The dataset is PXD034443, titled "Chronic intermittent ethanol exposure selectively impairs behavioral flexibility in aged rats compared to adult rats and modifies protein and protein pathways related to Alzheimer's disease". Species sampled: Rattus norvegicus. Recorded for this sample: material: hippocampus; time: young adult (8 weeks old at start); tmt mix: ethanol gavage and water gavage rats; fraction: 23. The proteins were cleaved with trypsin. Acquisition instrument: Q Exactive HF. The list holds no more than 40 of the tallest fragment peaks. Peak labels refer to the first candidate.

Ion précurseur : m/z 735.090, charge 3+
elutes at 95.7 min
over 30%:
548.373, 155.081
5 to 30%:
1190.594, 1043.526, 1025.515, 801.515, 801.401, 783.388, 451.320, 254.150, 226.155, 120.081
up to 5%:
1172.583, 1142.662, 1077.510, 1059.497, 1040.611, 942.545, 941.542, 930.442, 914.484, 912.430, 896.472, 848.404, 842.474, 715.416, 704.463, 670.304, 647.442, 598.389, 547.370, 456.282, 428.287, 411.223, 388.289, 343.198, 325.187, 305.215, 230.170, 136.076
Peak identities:
y1: 451.320
y2: 548.373
y3: 647.442
y4: 704.463
y5: 801.515
b4: 343.198
b5: 456.282
b8: 801.401
b9: 914.484
b10: 1043.526
b11: 1190.594
b3-H2O: 254.150
b4-H2O: 325.187
b8-H2O: 783.388
b9-H2O: 896.472
b10-H2O: 1025.515
b11-H2O: 1172.583
a5: 428.287
internal PG: 155.081
imm F: 120.081
intact tag: 305.215
Matches:
#1 LGTAISEEIEFIVPGVPK[TMTpro] - secure, 99%
Modifications: a TMTpro tag on K18
Molecular formula: C96[13C]7H168N20[15N]2O30
Theoretical neutral mass: 2202.2472 Da
Cleavages seen: 11 of 17
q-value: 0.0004
Residues whose order the peaks leave open: L1-A4, S6-E8, I12-V13